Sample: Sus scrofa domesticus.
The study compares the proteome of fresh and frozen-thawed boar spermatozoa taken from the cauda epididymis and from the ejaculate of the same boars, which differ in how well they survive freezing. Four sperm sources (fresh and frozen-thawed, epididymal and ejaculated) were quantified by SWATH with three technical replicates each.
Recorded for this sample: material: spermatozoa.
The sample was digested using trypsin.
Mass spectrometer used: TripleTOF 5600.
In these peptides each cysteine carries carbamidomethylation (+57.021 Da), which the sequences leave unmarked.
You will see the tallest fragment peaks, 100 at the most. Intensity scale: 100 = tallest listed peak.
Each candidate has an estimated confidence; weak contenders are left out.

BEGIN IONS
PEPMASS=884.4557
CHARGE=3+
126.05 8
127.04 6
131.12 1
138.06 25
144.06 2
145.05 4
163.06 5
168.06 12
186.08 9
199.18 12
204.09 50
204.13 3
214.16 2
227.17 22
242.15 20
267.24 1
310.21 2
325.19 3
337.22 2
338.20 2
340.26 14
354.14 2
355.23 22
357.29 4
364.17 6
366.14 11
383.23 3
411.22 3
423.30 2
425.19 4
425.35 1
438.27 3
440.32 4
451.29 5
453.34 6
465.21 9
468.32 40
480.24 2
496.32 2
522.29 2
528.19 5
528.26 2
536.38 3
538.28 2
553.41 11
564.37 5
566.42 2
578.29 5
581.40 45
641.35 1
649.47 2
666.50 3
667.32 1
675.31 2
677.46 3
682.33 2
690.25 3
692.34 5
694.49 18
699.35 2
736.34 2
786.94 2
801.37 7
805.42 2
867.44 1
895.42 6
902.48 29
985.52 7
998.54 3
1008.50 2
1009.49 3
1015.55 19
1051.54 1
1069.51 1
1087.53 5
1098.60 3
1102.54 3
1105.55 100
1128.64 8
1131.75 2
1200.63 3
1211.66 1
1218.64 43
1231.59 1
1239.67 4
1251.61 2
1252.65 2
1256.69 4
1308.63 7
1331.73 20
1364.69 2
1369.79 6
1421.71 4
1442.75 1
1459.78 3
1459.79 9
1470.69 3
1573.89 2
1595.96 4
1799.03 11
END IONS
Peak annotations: 204.13 = y2; 364.17 = y3; 465.21 = y4; 578.29 = y5; 692.34 = y6; 805.42 = y7; 902.48 = y8; 1015.55 = y9; 1128.64 = y10; 1256.69 = y11; 1369.79 = y12; 227.17 = b2; 340.26 = b3; 468.32 = b4; 581.40 = b5; 694.49 = b6; 1131.75 = b10; 675.31 = y6-NH3; 998.54 = y9-NH3; 1239.67 = y11-NH3; 451.29 = b4-NH3; 564.37 = b5-NH3; 677.46 = b6-NH3; 199.18 = a2; 440.32 = a4; 553.41 = a5; 138.06 = oxonium HexNAc fragment; 144.06 = oxonium HexNAc fragment; 168.06 = oxonium HexNAc-2H2O; 186.08 = oxonium HexNAc-H2O; 204.09 = oxonium HexNAc; 366.14 = oxonium HexHexNAc; 528.19 = oxonium Hex2HexNAc; 1595.96 = Y0; 1799.03 = Y1; 214.16 = int(LQ-CO); 242.15 = int(LQ); 325.19 = int(PLN); 355.23 = int(ILQ); 699.35 = int(PLNLTC)
Candidate: IILQILPLNLTCGK plus an N-glycan near 1054 Da; its composition is open, taking the precursor as the M+1 isotope peak
Confidence in the match: fairly confident
Observed mass: 2650.345 Da